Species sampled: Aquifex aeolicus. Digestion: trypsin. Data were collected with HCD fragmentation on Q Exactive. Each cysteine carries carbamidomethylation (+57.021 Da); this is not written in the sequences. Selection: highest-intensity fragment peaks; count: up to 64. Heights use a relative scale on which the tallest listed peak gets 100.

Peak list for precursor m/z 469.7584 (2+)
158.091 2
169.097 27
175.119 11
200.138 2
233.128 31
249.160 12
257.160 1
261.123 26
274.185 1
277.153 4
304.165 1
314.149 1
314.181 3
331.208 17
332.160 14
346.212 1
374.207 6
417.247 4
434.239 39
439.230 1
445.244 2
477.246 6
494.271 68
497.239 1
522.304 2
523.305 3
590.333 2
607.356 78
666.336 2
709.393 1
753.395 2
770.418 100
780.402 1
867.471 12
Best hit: APYIYGVR
Reliability: very strong, 99%
Theoretical neutral mass: 937.5022 Da
Mass error: +0.1 ppm
Bond coverage: 7 of 7
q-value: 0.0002
Taxon: Aquifex aeolicus
Measured neutral mass: 937.502 Da
Residues whose order the peaks leave open: none
Matched peaks: y1+ = 175.119, y2+ = 274.185, y3+ = 331.208, y4+ = 494.271, y5+ = 607.356, y6+ = 770.418, y7+ = 867.471, y7++ = 434.239, b2+ = 169.097, b3+ = 332.160, b4+ = 445.244, y1-NH3+ = 158.091, y2-NH3+ = 257.160, y3-NH3+ = 314.181, y4-NH3+ = 477.246, y5-NH3+ = 590.333, y6-NH3+ = 753.395, b3-H2O+ = 314.149, a3+ = 304.165, a4+ = 417.247, internal-PY-CO = 233.128, internal-YI-CO = 249.160, internal-PY = 261.123, internal-YI = 277.153, internal-PYI = 374.207, internal-YIYG = 497.239